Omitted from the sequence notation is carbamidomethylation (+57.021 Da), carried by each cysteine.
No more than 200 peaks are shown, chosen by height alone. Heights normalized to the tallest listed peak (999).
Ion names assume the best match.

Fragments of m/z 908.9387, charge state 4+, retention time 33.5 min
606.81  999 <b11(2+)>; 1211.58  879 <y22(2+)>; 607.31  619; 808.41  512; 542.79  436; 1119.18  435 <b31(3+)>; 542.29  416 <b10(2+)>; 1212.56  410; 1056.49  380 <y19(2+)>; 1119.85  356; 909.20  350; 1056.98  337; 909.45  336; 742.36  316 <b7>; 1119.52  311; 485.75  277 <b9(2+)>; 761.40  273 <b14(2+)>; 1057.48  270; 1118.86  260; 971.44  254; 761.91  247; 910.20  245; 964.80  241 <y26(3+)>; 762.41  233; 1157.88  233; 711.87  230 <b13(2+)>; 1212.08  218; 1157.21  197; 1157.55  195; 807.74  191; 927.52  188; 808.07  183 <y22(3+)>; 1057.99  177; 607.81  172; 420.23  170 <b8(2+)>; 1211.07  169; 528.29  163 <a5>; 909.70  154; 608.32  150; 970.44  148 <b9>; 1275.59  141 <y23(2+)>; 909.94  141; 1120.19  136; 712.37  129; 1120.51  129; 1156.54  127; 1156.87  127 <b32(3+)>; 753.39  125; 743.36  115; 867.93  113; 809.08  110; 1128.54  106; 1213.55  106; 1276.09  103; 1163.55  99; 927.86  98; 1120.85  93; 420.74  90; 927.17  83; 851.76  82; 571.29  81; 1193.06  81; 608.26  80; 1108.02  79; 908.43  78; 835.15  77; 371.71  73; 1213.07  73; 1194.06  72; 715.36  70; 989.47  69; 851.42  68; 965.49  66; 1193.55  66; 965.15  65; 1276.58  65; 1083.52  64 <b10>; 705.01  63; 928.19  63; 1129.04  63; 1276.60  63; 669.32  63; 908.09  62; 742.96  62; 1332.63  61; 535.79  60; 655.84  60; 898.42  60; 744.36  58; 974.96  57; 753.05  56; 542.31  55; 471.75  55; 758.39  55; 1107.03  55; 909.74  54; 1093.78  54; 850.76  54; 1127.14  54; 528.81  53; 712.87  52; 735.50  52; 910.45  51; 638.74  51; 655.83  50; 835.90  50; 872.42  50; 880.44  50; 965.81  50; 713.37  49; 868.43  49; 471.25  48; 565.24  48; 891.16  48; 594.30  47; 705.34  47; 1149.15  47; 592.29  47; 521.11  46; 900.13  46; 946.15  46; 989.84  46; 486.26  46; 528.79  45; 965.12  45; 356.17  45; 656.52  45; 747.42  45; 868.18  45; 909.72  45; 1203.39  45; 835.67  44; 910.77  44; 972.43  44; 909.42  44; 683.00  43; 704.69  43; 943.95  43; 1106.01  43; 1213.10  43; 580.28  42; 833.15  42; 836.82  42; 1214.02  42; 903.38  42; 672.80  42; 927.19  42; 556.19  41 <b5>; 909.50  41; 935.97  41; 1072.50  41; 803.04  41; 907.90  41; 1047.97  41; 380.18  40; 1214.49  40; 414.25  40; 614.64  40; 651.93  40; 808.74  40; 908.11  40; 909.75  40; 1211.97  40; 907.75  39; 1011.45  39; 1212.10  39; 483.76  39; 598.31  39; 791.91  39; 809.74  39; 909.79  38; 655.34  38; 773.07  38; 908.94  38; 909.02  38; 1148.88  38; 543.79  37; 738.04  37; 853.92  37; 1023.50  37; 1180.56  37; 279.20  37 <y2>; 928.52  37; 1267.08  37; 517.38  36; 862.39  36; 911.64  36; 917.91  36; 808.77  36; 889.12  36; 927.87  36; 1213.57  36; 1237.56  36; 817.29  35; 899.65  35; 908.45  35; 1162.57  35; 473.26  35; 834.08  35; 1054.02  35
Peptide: AARQEDAPMIEPLVPEETKQSSGEKLMDGSEIF
Chance of being right: 90%
PTMs: none | Elemental formula: C155H250N40O56S2 | Calculated mass: 3631.7386 Da | Mass error: -3.5 ppm | Backbone bonds with an ion: 10 of 32 | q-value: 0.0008 | Protein match: Band 4.1-like protein 3 (EPB41L3, Q9Y2J2) | Residues the ladder does not order: A1-E5, D6-A7, P12-L13, P15-E31

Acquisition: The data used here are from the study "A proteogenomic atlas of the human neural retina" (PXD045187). Sample: Homo sapiens. Sample details: material: neural retina; clinical group: healthy (no visual impairment). For digestion, chymotrypsin was used. Acquisition instrument: timsTOF Pro 2. MS2 resolution: low (0.5 m/z tolerance).